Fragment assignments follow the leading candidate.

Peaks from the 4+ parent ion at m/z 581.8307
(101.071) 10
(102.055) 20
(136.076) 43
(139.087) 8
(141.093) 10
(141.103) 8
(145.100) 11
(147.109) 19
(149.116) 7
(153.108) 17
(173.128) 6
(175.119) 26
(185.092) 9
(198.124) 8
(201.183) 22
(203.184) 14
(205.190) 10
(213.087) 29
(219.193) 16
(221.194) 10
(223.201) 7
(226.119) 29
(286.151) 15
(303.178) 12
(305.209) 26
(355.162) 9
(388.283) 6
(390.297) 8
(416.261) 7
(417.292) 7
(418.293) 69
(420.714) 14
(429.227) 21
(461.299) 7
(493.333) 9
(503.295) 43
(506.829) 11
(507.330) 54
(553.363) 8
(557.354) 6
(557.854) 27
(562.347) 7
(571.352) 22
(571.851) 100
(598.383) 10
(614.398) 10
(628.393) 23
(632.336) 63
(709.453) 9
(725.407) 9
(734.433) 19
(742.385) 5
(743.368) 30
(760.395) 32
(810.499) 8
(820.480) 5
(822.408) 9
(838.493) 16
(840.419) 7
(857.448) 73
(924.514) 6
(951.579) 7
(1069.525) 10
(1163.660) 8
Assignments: 175.119 y1; 303.178 y2; 416.261 y3; 503.295 y4; 632.336 y5; 760.395 y6; 857.448 y7; 429.227 y7²⁺; 1069.525 y9; 418.293 b1; 507.330 b3²⁺; 571.851 b4²⁺; 628.393 b5²⁺; 734.433 b7²⁺; 286.151 y2-NH3; 742.385 y6-H2O; 743.368 y6-NH3; 840.419 y7-NH3; 420.714 y7-NH3²⁺; 390.297 a1; 553.363 a2; 185.092 int(PD-CO); 198.124 int(PQ-CO); 213.087 int(PD); 226.119 int(PQ); 355.162 int(PQE); 562.347 int(K(+304.21)E); 838.493 int(YK(+304.21)EL); 101.071 imm Q; 102.055 imm E; 136.076 imm Y
Top candidate: (+304.21)-LYK(+304.21)ELPDPQESIQR, probability 99%
Mods: an iTRAQ 8-plex tag on the N-terminus and an iTRAQ 8-plex tag on K3 | Calculated monoisotopic mass: 2323.2997 Da | Precursor error: -2.6 ppm | Explained intensity: 69%

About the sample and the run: Sample organism: Capra hircus. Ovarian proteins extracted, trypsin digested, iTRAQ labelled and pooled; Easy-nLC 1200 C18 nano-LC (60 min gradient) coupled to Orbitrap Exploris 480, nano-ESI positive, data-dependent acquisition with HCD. Experimental condition: strain: Anhui white goat; material: ovary; itraq mix: prepubertal and pubertal ovaries. Enzyme: trypsin.